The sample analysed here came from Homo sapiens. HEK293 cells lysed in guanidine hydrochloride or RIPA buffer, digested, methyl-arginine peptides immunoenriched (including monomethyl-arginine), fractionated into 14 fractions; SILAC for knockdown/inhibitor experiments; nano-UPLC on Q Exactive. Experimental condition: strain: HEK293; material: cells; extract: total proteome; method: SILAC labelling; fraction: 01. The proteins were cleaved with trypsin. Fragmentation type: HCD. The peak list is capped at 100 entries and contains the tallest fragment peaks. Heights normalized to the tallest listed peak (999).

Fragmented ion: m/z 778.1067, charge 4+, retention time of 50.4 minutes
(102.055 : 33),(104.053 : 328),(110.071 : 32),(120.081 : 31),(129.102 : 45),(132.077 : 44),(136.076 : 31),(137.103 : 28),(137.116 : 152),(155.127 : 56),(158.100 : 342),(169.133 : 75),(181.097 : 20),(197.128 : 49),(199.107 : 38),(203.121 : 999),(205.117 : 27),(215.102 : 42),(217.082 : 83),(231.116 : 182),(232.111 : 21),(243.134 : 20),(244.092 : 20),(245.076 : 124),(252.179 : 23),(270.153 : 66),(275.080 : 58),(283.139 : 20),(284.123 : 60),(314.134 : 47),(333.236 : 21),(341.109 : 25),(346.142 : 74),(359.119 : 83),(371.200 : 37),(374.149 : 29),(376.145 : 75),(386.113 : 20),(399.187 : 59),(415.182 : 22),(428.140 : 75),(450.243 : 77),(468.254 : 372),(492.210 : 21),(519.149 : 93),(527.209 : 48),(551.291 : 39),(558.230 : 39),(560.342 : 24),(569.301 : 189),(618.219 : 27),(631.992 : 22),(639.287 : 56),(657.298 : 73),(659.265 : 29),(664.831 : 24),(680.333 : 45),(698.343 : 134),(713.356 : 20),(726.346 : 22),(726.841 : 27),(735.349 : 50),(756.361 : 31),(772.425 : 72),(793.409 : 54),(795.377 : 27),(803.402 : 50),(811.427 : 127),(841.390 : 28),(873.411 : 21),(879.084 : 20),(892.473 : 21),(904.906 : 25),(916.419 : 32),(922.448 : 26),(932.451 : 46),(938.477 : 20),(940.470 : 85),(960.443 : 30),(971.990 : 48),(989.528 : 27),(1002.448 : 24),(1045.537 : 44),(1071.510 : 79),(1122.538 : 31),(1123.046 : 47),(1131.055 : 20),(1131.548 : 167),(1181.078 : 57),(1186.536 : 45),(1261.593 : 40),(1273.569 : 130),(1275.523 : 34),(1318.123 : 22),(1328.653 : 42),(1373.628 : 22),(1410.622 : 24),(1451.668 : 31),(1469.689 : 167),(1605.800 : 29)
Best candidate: MVDENC[+57.0215]VGFDHTVKPVSDM[+15.9949]ELETPTDK (probable)
Molecular formula: C130H205N33O49S3
Calculated monoisotopic mass: 3108.3726 Da
Protein match: Multifunctional protein CAD (CAD, P27708)
Measured neutral mass: 3108.398 Da
Order not shown by the fragments: M1-V2, N5-C6, G8-D10, H11-V13, K14-S17, D18-M19, E20-P24, T25-K27
Labelled peaks:
imm(E)	102.06
imm(M)	104.05
imm(H)	110.07
imm(F)	120.08
y1-H2O	129.10
a2	203.12
b2	231.12
b3	346.14
b17+++	639.29
y14++	803.40
y23+++	879.08
b24+++	916.42
y8	932.45
y25+++	960.44
y17++	971.99
y20-H2O++	1122.54
y20-NH3++	1123.05
y20++	1131.55
y21++	1181.08
y23++	1318.12
y24-H2O++	1373.63
y14	1605.80